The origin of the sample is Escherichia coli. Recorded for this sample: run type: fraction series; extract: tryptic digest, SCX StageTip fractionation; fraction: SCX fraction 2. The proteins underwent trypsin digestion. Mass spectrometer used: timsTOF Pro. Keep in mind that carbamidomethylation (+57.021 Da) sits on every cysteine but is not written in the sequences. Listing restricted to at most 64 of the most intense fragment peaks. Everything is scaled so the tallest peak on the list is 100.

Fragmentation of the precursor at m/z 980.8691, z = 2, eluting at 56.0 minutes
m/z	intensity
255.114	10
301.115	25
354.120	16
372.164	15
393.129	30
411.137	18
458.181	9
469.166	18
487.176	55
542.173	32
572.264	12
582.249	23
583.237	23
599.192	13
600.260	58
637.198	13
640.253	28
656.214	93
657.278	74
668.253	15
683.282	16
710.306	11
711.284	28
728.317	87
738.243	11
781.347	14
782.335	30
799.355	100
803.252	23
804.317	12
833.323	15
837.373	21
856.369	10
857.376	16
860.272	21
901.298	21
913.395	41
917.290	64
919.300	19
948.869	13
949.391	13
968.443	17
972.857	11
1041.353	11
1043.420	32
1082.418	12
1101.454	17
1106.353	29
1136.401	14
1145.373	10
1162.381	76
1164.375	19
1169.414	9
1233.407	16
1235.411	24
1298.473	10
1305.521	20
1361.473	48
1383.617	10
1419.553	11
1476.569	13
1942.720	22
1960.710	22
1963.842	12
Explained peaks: 799.355 (b9), 656.214 (y7), 728.317 (b8), 1162.381 (y13), 657.278 (b7), 917.290 (y10), 600.260 (b6), 487.176 (b5), 1361.473 (y16), 913.395 (b11), 542.173 (y5), 782.335 (b9-NH3), 640.253 (b7-NH3), 711.284 (b8-NH3), 301.115 (b3), 583.237 (b6-NH3), 803.252 (y8), 582.249 (b6-H2O), 1960.710 (parent), 860.272 (y9), 1305.521 (b15), 411.137 (y4), 469.166 (b5-H2O), 1101.454 (b13), 1233.407 (y14), 354.120 (y3), 781.347 (b9-H2O), 599.192 (y6), 948.869 (parent-CH4SO++), 572.264 (a6), 1419.553 (b17), 1041.353 (y12-CH4SO), 710.306 (b8-H2O), 856.369 (b10), 1169.414 (y14-CH4SO)
Top hit: NDAADLGAAGGMGGM(ox)GGMGGMM(ox) [50%]; else NDAADLGAAGGMGGM(ox)GGMGGM(ox)M [45%]
Protein match: Chaperonin GroEL (groEL, P0A6F7) | Location: 527-548 | Species: Escherichia coli | Observed mass: 1959.724 Da